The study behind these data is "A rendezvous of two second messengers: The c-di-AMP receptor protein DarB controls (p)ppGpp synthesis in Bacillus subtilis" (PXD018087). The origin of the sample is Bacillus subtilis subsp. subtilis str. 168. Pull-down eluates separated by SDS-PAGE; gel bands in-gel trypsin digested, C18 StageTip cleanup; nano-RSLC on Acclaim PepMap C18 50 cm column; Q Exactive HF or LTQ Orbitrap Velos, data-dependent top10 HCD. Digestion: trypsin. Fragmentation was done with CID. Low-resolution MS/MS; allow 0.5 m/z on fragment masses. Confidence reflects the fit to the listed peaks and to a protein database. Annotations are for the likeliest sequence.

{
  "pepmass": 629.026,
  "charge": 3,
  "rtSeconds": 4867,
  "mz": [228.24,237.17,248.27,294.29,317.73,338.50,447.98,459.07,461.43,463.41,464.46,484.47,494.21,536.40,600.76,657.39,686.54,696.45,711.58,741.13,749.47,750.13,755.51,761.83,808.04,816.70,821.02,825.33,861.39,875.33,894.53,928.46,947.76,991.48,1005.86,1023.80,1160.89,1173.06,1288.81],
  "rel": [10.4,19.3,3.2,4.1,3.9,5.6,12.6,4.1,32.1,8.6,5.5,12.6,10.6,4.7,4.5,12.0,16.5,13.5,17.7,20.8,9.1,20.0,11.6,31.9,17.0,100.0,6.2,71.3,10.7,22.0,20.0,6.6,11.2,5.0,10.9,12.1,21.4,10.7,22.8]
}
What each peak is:
m/z 237.17: b2
m/z 248.27: y2
m/z 447.98: y8(2+)
m/z 600.76: b11(2+)
m/z 686.54: y6
m/z 711.58: y13(2+)
m/z 749.47: b7
m/z 825.33: y15(2+)
m/z 861.39: b16-18(2+) or b16-17(2+)
m/z 894.53: y8
m/z 991.48: b9
m/z 1023.80: y9
Matches: {"HVQVGNNLEHALLVLTK": "confident, 99%"}
Modifications: none
Calculated mass: 1884.0581 Da
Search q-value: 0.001
Source protein: Cyclic di-AMP receptor B (darB, O31698)
Species: Bacillus subtilis
Precursor neutral mass: 1884.056 Da
Cleavage: one end was not made by the enzyme